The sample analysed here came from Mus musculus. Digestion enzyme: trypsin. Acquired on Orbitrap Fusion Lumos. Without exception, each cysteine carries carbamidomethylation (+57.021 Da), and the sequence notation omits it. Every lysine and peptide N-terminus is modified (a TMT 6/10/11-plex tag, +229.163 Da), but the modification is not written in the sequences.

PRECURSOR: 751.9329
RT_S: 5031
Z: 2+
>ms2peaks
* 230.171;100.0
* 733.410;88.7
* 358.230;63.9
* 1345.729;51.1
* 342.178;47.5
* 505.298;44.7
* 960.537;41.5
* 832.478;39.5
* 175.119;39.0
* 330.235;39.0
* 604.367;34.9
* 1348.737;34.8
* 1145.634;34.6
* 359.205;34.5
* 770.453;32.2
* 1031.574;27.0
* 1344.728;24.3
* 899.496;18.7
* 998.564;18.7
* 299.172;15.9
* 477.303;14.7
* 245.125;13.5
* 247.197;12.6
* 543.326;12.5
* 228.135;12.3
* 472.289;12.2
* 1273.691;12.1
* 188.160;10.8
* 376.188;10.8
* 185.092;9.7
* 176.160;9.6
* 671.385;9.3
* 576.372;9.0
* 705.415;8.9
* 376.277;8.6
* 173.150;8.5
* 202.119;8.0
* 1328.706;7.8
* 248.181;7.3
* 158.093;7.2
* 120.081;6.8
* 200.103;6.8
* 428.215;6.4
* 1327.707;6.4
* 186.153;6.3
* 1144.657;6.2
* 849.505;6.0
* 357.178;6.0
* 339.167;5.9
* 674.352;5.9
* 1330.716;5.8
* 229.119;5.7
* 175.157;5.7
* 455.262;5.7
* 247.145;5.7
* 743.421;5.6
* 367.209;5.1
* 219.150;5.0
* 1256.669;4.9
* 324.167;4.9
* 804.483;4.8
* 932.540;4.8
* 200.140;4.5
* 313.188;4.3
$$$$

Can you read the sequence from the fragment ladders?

Given a precursor m/z of 751.9329 and a charge of 2+, the neutral mass equals 1501.851 Da.

Start at 19.018 (water plus a proton) and follow the y series from the C-terminus:
y1 175.119: +156.101 = R
y3 359.205: +184.086 = a gap that could be P + S
y4 472.289: +113.084 = L/I
y5 543.326: +71.037 = A
y6 671.385: +128.059 = Q
y7 770.453: +99.068 = V
y8 899.496: +129.043 = E
y9 998.564: +99.068 = V
y10 1145.634: +147.070 = F
Last y ion to whole peptide (MH+): 357.22 = Q with the terminal +229.16

Reading from the N-terminal end, the b series starts at a proton (1.007):
b1 358.230: +357.223 = Q with the terminal +229.16
b2 505.298: +147.068 = F
b3 604.367: +99.069 = V
b4 733.410: +129.043 = E
b5 832.478: +99.068 = V
b6 960.537: +128.059 = Q
b7 1031.574: +71.037 = A
b8 1144.657: +113.083 = L/I
Last b ion to whole peptide (MH+, less water): 340.19 = a gap, not read here

The steps fix QFVEVQAL<gap 184.086>R, where a mass stands for residues that they leave open. Read L as L or I.

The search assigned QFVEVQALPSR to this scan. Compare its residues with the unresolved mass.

184.086 Da is PS, whose residues add up to 184.085.
The whole peptide comes to 1501.846 Da, against 1501.851 measured.

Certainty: 99%
Peak annotations: 175.119 is y1, 359.205 is y3, 472.289 is y4, 543.326 is y5, 671.385 is y6, 770.453 is y7, 899.496 is y8, 998.564 is y9, 1145.634 is y10, 358.230 is b1, 505.298 is b2, 604.367 is b3, 733.410 is b4, 832.478 is b5, 960.537 is b6, 1031.574 is b7, 1144.657 is b8, 158.093 is y1-NH3, 245.125 is y2-NH3, 342.178 is y3-NH3, 455.262 is y4-NH3, 330.235 is a1, 477.303 is a2, 576.372 is a3, 705.415 is a4, 804.483 is a5, 932.540 is a6, 743.421 is p-NH3^2+, 185.092 is internal PS, 200.103 is internal QA, 200.140 is internal VQ-CO, 219.150 is internal FV-CO, 228.135 is internal VQ, 229.119 is internal VE, 247.145 is internal FV, 299.172 is internal VQA, 313.188 is internal QAL, 339.167 is internal EVQ-H2O, 357.178 is internal EVQ, 376.188 is internal FVE, 428.215 is internal EVQA, 120.081 is immonium F, 230.171 is tag ion